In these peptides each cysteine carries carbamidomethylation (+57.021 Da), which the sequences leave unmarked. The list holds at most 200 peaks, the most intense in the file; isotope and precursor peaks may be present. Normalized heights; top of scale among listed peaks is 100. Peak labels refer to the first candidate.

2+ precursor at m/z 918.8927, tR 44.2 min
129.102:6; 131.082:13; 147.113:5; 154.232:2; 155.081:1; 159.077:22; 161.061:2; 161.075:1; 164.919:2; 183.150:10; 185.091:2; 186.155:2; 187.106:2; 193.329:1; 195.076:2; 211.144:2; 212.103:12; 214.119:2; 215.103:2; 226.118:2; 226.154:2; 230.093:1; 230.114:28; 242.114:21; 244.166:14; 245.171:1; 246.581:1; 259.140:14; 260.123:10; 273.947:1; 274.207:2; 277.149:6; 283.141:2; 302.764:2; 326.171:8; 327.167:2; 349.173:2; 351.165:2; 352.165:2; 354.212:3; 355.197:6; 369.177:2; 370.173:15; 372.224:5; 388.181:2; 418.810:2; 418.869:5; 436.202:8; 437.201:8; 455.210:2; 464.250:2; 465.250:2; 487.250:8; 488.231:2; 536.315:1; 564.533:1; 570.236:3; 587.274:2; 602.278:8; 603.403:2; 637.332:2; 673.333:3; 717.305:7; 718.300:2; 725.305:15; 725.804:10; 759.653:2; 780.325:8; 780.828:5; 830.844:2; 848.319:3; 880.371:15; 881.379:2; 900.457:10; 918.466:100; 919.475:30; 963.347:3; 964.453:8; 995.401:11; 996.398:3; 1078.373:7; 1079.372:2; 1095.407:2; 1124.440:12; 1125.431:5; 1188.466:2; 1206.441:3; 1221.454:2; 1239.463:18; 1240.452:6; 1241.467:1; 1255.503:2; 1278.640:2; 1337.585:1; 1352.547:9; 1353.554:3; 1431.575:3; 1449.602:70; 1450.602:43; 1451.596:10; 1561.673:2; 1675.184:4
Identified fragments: y(1) = 147.113; y(2) = 244.166; y(3) = 372.224; y(4) = 487.250; y(5) = 602.278; y(6) = 717.305; y(7) = 880.371; y(8) = 995.401; y(9) = 1124.440; y(10) = 1239.463; y(11) = 1352.547; y(12) = 1449.602; y(12)²⁺ = 725.305; b(2) = 159.077; b(3) = 260.123; b(4) = 388.181; y(1)-H2O = 129.102; y(2)-H2O = 226.154; y(3)-H2O = 354.212; y(3)-NH3 = 355.197; y(10)-H2O = 1221.454; y(13)-H2O²⁺ = 780.325; y(14)-H2O²⁺ = 830.844; b(3)-H2O = 242.114; b(4)-H2O = 370.173; a(2) = 131.082; int. PL-CO = 183.150; int. PL = 211.144; int. TQ-H2O = 212.103; int. QP = 226.118; int. TQ = 230.114; int. PLD = 326.171; int. TQP = 327.167; y(2) iso1 = 245.171; y(12)²⁺ iso1 = 725.804; y(13)-H2O²⁺ iso1 = 780.828; y(7) iso1 = 881.379; y(8) iso1 = 996.398; y(11) iso1 = 1353.554; y(12) iso1 = 1450.602; y(12) iso2 = 1451.596
Possible sequences:
* SATQPLDEDYDDDQPK (very high)
Formula: C76H113N19O34
Monoisotopic mass: 1835.7697 Da
Error: +0.6 ppm
Backbone bonds with an ion: 14 of 15
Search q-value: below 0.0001
Measured neutral mass: 1835.771 Da

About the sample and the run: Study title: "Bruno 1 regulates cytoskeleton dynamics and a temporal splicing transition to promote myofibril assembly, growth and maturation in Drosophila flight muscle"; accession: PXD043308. The sample originates from Drosophila melanogaster. Conditions of this sample: material: flight muscle. Protease: trypsin. Data were collected with HCD fragmentation on Q Exactive HF.